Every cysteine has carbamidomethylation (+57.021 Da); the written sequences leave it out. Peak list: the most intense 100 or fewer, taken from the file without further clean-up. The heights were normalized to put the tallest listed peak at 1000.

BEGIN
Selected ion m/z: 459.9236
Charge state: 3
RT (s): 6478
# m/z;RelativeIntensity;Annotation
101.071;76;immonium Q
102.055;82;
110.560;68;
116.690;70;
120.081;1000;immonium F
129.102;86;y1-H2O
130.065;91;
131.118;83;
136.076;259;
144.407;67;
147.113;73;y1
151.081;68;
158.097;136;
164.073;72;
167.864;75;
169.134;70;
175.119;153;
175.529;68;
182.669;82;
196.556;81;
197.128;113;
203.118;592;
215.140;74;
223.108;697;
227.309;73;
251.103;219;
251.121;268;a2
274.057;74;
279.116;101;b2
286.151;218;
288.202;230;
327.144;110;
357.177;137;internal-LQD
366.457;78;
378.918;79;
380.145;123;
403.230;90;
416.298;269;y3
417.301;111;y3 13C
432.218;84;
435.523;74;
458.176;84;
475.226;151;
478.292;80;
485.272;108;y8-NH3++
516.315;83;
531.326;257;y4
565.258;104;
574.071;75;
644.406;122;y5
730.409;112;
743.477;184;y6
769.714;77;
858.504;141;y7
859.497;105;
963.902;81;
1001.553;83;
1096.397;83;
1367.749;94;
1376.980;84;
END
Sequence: FMLQDVIDLRK (prob. 99%)
Modifications: none
Molecular formula: C62H104N16O17S
Theoretical neutral mass: 1376.7486 Da
Precursor mass error: +0.3 ppm
Explained intensity: 34%
Cleavages seen: 7 of 10
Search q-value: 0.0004
Precursor neutral mass: 1376.749 Da
Residues whose order the peaks leave open: F1-M2, L3-Q4, L9-R10

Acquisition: The sample was prepared from Sparus aurata. Experimental condition: material: liver; trial: overcrowding; time: 54 days. Proteins were cut into peptides with trypsin. Measured on Q Exactive.